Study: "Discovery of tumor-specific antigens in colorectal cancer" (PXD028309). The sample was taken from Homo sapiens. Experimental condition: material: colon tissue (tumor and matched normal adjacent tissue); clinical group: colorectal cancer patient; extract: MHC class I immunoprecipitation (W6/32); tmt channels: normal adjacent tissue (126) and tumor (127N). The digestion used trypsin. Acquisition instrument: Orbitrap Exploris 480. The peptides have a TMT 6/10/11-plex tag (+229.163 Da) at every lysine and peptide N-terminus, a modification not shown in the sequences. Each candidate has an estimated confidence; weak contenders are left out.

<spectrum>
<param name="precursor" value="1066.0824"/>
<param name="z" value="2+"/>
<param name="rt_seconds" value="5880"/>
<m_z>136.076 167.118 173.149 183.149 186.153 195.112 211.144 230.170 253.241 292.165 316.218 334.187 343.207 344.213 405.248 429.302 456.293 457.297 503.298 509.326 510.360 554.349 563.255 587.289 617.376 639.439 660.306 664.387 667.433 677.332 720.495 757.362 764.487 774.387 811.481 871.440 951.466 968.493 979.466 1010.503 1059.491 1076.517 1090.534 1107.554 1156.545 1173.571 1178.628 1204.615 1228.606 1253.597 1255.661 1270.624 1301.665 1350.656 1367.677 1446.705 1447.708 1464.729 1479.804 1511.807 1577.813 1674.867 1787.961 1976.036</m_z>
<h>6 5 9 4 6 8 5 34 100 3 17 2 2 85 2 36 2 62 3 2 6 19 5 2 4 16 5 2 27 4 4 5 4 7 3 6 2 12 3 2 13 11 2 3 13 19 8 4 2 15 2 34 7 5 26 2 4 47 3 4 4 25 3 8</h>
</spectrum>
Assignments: 979.466: y9, 1076.517: y10, 1173.571: y11, 587.289: y11^2, 1270.624: y12, 1367.677: y13, 1464.729: y14, 1577.813: y15, 1674.867: y16, 1787.961: y17, 344.213: b1, 457.297: b2, 554.349: b3, 667.433: b4, 764.487: b5, 1059.491: y10-17, 1156.545: y11-17, 1253.597: y12-17, 1350.656: y13-17, 1447.708: y14-17, 316.218: a1, 429.302: a2, 639.439: a4, 167.118: PP-28 internal, 183.149: LP-28 internal, 195.112: PP internal, 211.144: LP internal, 292.165: PPP internal, 405.248: PLPP internal, 136.076: immonium Y, 230.170: tag ion
Hits:
- NLPLPPPPPPRGGDLMAY - 99%
PTMs: only the fixed ones
Elemental formula: C96[13C]4H156N23[15N]O25S
Calculated monoisotopic mass: 2130.1499 Da
Error: +0.2 ppm
Matched intensity: 70%
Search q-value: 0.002
From protein: Heterogeneous nuclear ribonucleoprotein K (HNRNPK, P61978)
Measured neutral mass: 2130.150 Da
Specificity: one end was not made by the enzyme
Residues whose order the peaks leave open: P10-Y18